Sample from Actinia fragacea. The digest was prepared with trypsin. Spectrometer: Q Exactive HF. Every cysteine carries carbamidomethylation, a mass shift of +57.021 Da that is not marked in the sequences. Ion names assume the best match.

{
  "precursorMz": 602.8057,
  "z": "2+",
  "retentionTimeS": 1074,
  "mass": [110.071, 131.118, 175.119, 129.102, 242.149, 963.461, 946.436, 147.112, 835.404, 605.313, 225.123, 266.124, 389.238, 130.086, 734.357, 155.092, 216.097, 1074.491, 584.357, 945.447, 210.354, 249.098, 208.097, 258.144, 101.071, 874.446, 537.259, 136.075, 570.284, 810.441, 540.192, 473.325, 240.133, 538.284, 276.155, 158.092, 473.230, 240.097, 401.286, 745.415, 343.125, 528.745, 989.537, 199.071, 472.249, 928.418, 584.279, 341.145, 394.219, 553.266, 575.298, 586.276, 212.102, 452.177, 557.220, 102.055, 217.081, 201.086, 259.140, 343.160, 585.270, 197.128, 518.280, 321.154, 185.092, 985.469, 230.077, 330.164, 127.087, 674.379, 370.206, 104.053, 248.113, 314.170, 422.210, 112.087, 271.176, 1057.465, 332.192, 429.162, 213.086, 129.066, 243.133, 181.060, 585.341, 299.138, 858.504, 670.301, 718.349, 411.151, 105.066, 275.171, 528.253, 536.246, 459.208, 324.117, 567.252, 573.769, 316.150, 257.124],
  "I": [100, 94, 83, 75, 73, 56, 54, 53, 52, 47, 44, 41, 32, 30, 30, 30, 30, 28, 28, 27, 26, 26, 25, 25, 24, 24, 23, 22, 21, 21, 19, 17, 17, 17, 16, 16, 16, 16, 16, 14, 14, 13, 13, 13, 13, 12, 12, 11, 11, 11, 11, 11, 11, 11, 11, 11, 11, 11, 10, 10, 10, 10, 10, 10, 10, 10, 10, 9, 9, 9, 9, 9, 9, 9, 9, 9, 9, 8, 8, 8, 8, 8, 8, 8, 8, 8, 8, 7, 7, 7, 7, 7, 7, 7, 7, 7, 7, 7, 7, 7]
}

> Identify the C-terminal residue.
K, lysine.

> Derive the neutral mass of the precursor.
With 1.00728 as the proton mass, (m/z − 1.00728) × 2 = 1203.597 Da.

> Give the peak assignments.
y1 +K at 147.112 | y2 +E at 276.155 | y3 +L at 389.238 | y4 +E at 518.280 | y5 +S at 605.313 | y6 +E at 734.357 | y7 +T at 835.404 | y8 +Q at 963.461 | b2 +LQ at 242.149 | b3 +Q at 370.206 | y1-H2O at 129.102 | y1-NH3 at 130.086 | y2-H2O at 258.144 | y8-H2O at 945.447 | y8-NH3 at 946.436 | y8-H2O 2+ at 473.230 | y9-NH3 at 1074.491 | y9-H2O 2+ at 537.259 | b2-NH3 at 225.123 | b6-NH3 at 670.301 | int SEL at 330.164 | int ESEL at 459.208 | immonium Q at 101.071 | immonium E at 102.055

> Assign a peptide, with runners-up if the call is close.
  LQQTESELEK, near certain, 99%

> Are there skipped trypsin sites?
Missed cleavages: none.